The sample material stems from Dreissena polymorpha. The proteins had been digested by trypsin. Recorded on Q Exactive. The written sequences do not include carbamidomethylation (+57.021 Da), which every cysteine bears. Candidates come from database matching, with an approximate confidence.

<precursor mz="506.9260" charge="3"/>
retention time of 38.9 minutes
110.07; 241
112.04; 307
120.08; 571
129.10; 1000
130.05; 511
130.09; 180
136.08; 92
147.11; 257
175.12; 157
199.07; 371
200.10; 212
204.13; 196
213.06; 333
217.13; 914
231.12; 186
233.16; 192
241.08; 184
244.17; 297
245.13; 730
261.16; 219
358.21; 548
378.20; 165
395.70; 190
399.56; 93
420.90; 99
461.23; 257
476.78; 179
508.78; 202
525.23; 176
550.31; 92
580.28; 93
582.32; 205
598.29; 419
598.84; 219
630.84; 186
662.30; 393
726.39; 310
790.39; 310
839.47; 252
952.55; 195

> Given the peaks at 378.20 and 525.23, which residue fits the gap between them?
A residue mass of 147.04, that of methionine (M) with oxidation, matches the observed gap of 147.03.

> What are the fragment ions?
imm. H = 110.07 | imm. F = 120.08 | y1-H2O = 129.10 | b1 = 130.05 | y1-NH3 = 130.09 | y1 = 147.11 | y2 = 204.13 | b2-H2O = 241.08 | int. PFL = 358.21 | y4 = 378.20 | y7++ = 395.70 | y11+++ = 420.90 | y5-CH4SO = 461.23 | y9-CH4SO++ = 476.78 | y9++ = 508.78 | y5 = 525.23 | y10-CH4SO++ = 550.31 | y10++ = 582.32 | b5-H2O = 598.29 | y11-CH4SO++ = 598.84 | y11++ = 630.84 | y6 = 662.30 | y7-CH4SO = 726.39 | y7 = 790.39 | b7-H2O = 839.47 | y9-CH4SO = 952.55

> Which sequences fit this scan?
{"(ac)-SEPFLIKHM(ox)SSGK": "99%"}